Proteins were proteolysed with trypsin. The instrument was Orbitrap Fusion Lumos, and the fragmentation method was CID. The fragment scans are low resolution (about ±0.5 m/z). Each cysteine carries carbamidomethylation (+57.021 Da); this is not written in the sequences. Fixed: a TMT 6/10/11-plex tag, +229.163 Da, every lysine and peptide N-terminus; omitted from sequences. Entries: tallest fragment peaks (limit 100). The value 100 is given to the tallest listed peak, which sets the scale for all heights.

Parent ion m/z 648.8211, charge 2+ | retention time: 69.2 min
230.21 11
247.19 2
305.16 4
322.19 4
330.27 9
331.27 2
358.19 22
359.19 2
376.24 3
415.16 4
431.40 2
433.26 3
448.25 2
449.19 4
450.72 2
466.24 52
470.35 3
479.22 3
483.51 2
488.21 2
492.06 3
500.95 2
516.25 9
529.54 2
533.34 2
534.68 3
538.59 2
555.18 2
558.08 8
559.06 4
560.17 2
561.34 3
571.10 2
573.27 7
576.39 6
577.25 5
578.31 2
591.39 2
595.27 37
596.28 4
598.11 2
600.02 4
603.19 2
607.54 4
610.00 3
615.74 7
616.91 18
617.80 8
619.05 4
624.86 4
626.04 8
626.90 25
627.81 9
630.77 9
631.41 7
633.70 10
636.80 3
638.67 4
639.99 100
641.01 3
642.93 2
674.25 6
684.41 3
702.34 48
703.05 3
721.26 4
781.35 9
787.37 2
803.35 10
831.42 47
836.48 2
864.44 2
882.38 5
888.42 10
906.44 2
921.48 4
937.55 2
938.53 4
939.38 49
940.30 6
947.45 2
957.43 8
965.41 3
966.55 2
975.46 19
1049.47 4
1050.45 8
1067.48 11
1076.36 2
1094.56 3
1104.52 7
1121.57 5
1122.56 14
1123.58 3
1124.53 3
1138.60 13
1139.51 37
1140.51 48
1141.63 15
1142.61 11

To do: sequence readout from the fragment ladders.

The precursor's neutral mass is 1295.628 Da, given m/z 648.8211 and charge 2+.

y series read C-terminus first; origin at water plus a proton (19.018):
y2 322.19: +303.17 = a gap that fits F + R, or M(+15.99) + R (order open)
y4 466.24: +144.05 = a gap that fits G + S (order open)
y5 595.27: +129.03 = E
y? 781.35: +186.08 = a gap that fits W, or A + D, or E + G, or S + V (order open)
y? 882.38: +101.03 = T
y? 939.38: +57.00 = G
Spacing between the final y ion and MH+: 357.25 = Q with the terminal +229.16

In the b series, reading runs from the N-terminus and begins at a proton (1.007):
b1 358.19: +357.18 = Q with the terminal +229.16
b2 415.16: +56.97 = G
b3 516.25: +101.09 = T
b4 573.27: +57.02 = G
b5 702.34: +129.07 = E
b6 831.42: +129.08 = E
b7 888.42: +57.00 = G
b8 975.46: +87.04 = S
b9 1122.56: +147.10 = F
Delta (MH+ - H2O - last b): 156.06 = R

The match is QGTGEEGSFR (calculated mass 1295.631 Da).

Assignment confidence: 0.99
Labelled peaks:
- parent-H2O++, 639.99
- y4+, 466.24
- y9+, 939.38
- b5+, 702.34
- b6+, 831.42
- y5+, 595.27
- b1+, 358.19
- b8+, 975.46
- b9+, 1122.56
- b7+, 888.42
- b3+, 516.25
- y7+, 781.35
- a1+, 330.27
- b8-H2O+, 957.43
- b9-H2O+, 1104.52
- b4+, 573.27
- y9+ isotope, 940.30
- y8+, 882.38
- y2-NH3+, 305.16
- y4-NH3+, 449.19
- y9-H2O+, 921.48
- y2+, 322.19
- y5+ isotope, 596.28
- b2+, 415.16
- b5-H2O+, 684.41
- b9+ isotope, 1123.58
- a9+, 1094.56
- a3+, 488.21
- y8-H2O+, 864.44
- a8+, 947.45
- y4-H2O+, 448.25
- b1+ isotope, 359.19